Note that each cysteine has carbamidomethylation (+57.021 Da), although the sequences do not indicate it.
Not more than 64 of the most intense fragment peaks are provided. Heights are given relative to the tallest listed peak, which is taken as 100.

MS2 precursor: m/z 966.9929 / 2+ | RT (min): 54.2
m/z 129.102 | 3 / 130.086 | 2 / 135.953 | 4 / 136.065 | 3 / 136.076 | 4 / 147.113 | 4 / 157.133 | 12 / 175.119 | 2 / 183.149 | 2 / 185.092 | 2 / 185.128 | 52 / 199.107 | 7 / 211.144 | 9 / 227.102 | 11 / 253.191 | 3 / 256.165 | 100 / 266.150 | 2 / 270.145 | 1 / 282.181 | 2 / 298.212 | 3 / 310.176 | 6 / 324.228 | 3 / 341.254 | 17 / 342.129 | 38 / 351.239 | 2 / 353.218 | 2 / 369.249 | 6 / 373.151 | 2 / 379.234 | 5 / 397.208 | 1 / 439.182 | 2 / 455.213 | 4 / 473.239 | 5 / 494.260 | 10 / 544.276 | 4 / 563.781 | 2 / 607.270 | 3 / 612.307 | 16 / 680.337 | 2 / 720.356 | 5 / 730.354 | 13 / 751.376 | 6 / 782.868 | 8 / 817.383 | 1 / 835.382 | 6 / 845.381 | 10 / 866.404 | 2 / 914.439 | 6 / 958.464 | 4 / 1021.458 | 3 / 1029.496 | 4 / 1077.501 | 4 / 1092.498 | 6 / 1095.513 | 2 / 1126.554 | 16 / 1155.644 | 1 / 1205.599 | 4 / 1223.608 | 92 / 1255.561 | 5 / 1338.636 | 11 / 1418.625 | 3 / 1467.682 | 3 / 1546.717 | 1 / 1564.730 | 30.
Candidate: LAALPEN[+0.9840]PPAIDWAYYK 99%
Matched intensity: 88%
Bond coverage: 15 of 16
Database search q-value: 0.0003
Source protein: ATP synthase peripheral stalk subunit d, mitochondrial (ATP5PD, O75947)
Species: Homo sapiens
Measured neutral mass: 1931.971 Da
Peak annotations: [(256.165, "b(3)"), (1223.608, "y(10)"), (185.128, "b(2)"), (342.129, "internal PEN[+0.9840]"), (1564.730, "y(13)"), (341.254, "a(4)"), (1126.554, "y(9)"), (612.307, "y(10)^2"), (730.354, "y(5)"), (157.133, "a(2)"), (227.102, "internal PE"), (1338.636, "y(11)"), (845.381, "y(6)"), (494.260, "internal PPAID"), (211.144, "internal LP"), (782.868, "y(13)^2"), (199.107, "internal PE-CO"), (369.249, "b(4)"), (310.176, "y(2)"), (379.234, "internal PPAI"), (473.239, "y(3)"), (455.213, "internal LPEN[+0.9840]"), (1029.496, "y(8)"), (544.276, "y(4)"), (958.464, "y(7)"), (136.076, "imm. Y"), (1205.599, "y(10)-H2O"), (147.113, "y(1)"), (129.102, "y(1)-H2O"), (607.270, "internal PEN[+0.9840]PPA"), (1467.682, "y(12)"), (680.337, "internal PPAIDW"), (353.218, "internal AALP"), (439.182, "internal PEN[+0.9840]P"), (563.781, "y(9)^2"), (266.150, "internal PPA"), (373.151, "internal DWA"), (282.181, "internal ALP"), (351.239, "b(4)-H2O"), (183.149, "internal LP-CO"), (130.086, "y(1)-NH3"), (1546.717, "y(13)-H2O"), (397.208, "internal PAID")]

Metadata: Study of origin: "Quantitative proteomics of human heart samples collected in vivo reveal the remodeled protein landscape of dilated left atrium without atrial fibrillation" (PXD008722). Material from Homo sapiens was analysed. Conditions of this sample: material: right atrium biopsy; clinical group: mitral valve regurgitation; fraction: 9. The digest was prepared with trypsin. Acquisition details: instrument Q Exactive, fragmentation HCD.